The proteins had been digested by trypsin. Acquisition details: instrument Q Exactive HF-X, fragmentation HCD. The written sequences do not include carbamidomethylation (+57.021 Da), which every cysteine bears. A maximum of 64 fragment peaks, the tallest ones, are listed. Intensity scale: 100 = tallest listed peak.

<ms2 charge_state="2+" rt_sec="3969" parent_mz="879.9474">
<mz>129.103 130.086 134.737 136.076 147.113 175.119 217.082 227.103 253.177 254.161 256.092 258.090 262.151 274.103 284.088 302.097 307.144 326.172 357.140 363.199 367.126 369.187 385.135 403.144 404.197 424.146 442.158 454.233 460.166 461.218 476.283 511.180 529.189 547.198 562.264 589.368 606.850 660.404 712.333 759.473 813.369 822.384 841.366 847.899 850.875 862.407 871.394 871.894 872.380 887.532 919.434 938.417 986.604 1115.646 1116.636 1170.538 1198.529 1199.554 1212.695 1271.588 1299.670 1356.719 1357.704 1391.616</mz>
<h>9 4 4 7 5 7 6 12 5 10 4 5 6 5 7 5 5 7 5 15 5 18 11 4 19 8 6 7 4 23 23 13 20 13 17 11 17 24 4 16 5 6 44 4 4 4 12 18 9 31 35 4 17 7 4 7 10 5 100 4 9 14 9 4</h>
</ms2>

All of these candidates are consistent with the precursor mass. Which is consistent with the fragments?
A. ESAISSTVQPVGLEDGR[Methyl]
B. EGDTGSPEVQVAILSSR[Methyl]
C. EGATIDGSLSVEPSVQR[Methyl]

B (EGDTGSPEVQVAILSSR[Methyl]).

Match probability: 99%
Annotated peaks:
internal DT: 217.082
internal PE: 227.103
a3: 274.103
b3-H2O: 284.088
b3: 302.097
internal PEV: 326.172
y3: 363.199
b4-H2O: 385.135
b4: 403.144
b5-H2O: 442.158
internal PEVQ: 454.233
b5: 460.166
y4: 476.283
b6-H2O: 529.189
b6: 547.198
y5: 589.368
y11++: 606.850
y6: 660.404
y7: 759.473
b9: 872.380
y8: 887.532
y9: 986.604
y10: 1115.646
b12: 1170.538
y11: 1212.695